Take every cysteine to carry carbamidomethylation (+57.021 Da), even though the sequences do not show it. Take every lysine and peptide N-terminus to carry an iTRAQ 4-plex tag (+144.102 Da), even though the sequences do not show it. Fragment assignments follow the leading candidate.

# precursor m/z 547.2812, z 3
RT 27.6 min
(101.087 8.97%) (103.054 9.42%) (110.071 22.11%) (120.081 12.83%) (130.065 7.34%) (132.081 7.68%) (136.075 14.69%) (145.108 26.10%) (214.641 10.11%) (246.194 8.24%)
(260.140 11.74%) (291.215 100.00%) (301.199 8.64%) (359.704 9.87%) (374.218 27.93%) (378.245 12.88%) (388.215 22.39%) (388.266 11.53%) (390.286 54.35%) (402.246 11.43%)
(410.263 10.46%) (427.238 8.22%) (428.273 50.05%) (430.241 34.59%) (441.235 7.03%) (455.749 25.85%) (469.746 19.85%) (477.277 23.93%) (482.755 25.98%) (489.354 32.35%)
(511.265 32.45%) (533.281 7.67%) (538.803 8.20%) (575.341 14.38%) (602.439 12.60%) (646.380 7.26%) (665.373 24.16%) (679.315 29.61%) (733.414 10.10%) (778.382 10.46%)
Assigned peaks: y1+ = 291.215 | y2+ = 428.273 | b5+ = 679.315 | cleaved tag = 145.108 | immonium H = 110.071 | immonium Y = 136.075 | y3+ = 575.341 | immonium F = 120.081 | y2-H2O+ = 410.263 | b6+ = 778.382 | y2++ = 214.641 | y5+ = 733.414 | y4+ = 646.380
Top hit: YQEGGVESAFHK
Confidence in the match: 99%
Could also be: none
Molecular formula: C68[13C]6H110N18[15N]2O22
Error: -1.7 ppm
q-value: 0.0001
Protein: Macrophage-capping protein (CAPG, P40121)
Protein's organism: Homo sapiens

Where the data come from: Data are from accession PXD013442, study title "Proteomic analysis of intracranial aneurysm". Species sampled: Homo sapiens. Pooled tissue disrupted in liquid nitrogen, lysed in 0.5% SDS/100 mM TEAB, BCA assay; serum pooled and depleted with MARS-14 column; iTRAQ labelling; LC-MS/MS on LTQ Orbitrap. Sample conditions: material: brain vessel tissue; groups in itraq mix: control and three intracranial aneurysm subgroups (pooled). Protein digestion was performed with trypsin. Acquisition details: instrument LTQ Orbitrap, fragmentation HCD.